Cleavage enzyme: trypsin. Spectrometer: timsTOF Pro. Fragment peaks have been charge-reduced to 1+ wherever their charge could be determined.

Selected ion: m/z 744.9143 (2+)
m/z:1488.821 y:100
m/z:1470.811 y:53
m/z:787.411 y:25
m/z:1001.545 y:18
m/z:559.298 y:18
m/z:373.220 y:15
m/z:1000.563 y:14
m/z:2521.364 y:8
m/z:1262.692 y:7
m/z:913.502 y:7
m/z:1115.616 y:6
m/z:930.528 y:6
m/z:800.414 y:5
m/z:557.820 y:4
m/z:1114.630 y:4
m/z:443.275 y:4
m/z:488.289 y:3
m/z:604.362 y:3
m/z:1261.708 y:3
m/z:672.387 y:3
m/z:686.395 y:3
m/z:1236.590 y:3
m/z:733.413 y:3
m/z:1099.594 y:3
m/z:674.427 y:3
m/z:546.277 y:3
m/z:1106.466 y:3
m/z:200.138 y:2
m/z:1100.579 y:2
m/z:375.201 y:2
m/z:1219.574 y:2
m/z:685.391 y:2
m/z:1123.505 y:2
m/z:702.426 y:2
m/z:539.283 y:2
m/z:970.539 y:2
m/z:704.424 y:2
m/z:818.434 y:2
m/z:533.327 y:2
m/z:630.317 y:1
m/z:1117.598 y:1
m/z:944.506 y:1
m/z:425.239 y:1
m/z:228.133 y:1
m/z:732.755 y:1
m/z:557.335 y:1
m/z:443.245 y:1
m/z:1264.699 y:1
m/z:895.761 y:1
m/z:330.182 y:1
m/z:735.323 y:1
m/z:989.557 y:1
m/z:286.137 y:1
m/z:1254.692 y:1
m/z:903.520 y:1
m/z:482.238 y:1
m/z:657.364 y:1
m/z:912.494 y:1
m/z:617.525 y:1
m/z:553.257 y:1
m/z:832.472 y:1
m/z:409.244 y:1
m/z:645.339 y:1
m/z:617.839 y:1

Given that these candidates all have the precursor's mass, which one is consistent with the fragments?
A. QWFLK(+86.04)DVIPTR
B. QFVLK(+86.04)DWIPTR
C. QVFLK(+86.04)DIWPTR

C
Matched ions (b and y): 1 for A, 9 for B and 13 for C.

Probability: 90%
Peaks accounted for:
y3+	373.220
y4+	559.298
y5+	672.387
y6+	787.411
y7+	1001.545
y8+	1114.630
y8++	557.820
y9+	1261.708
b2+	228.133
b3+	375.201
b4+	488.289
b5+	702.426
b7+	930.528
b5-NH3+	685.391
b6-NH3+	800.414
b7-NH3+	913.502
b8-NH3+	1099.594
a2+	200.138
a5+	674.427
p+	1488.821